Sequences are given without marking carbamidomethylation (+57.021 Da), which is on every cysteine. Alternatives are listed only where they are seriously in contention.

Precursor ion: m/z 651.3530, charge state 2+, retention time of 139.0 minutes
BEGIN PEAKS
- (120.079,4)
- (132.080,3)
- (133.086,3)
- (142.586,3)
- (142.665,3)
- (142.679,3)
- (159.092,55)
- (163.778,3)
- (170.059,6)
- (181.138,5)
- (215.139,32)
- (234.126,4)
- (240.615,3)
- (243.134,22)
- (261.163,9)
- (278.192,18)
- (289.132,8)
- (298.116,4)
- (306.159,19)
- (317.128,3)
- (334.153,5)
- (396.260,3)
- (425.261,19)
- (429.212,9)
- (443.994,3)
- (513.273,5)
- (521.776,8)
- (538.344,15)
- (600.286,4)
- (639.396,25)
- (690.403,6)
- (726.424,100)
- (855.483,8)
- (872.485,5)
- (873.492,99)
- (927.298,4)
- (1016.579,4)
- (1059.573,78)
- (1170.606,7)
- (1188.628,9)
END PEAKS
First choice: LEWFSTLFPR[+6.0201]
Est. probability: 99%
Other contenders: n/a
Modified residues: a heavy SILAC label on R10; Molecular formula: C58[13C]6H90N14O15; Precursor mass error: +0.2 ppm; Explained intensity: 86%; Bonds covered: 8 of 9; From protein: Pre-mRNA-splicing factor 38B (PRPF38B, Q5VTL8); Taxon: Homo sapiens
Ion assignments: 120.079 (immonium F), 159.092 (immonium W), 181.138 (y1), 215.139 (a2), 243.134 (b2), 261.163 (y2-NH3), 278.192 (y2), 306.159 (internal-WF-CO), 334.153 (internal-WF), 425.261 (y3), 429.212 (b3), 521.776 (y8-NH3^2), 538.344 (y4), 639.396 (y5), 726.424 (y6), 855.483 (y7-H2O), 873.492 (y7), 1059.573 (y8), 1170.606 (y9-H2O)

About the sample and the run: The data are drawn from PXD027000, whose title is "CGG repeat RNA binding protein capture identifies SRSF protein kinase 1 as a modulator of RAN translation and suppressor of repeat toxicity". Organism(s): Homo sapiens. Sample conditions: strain: HEK293T; material: cells; extract: FLAG pull-down of PP7-tagged RNA. Peptides were produced with trypsin as the protease. Data were collected with HCD fragmentation on Orbitrap Fusion.